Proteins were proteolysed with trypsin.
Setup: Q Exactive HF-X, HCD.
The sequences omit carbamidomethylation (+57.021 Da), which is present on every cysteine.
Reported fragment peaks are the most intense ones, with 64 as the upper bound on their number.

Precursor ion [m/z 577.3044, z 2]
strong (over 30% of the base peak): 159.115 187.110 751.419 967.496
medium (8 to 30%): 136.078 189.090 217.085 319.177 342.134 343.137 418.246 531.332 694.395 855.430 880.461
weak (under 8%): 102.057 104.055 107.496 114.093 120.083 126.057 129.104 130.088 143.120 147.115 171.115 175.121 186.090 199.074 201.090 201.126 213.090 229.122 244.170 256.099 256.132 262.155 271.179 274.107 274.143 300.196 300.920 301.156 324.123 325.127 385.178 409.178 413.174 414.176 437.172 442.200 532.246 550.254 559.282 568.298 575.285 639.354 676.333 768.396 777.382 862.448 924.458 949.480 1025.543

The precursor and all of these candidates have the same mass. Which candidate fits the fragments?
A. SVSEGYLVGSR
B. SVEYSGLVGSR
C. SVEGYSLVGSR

A, namely SVSEGYLVGSR. b and y ion matches: 11 for A, 7 for B and 7 for C.

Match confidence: very strong
Peaks accounted for: [(102.057, "imm E"), (136.078, "imm Y"), (159.115, "a2"), (175.121, "y1"), (187.110, "b2"), (189.090, "int SE-CO"), (199.074, "int SE-H2O"), (217.085, "int SE"), (256.132, "b3-H2O"), (262.155, "y2"), (274.107, "int SEG"), (274.143, "b3"), (319.177, "y3"), (385.178, "b4-H2O"), (418.246, "y4"), (437.172, "int SEGY"), (442.200, "b5-H2O"), (531.332, "y5"), (568.298, "precursor-H2O++"), (694.395, "y6"), (751.419, "y7"), (862.448, "y8-H2O"), (880.461, "y8"), (949.480, "y9-H2O"), (967.496, "y9")]
Probable second peptide in the scan: VEFTTGDVER, 2+, precursor 576.79. Ions: b2 229.122, y5 575.285, y6 676.333, y7 777.382, y8 924.458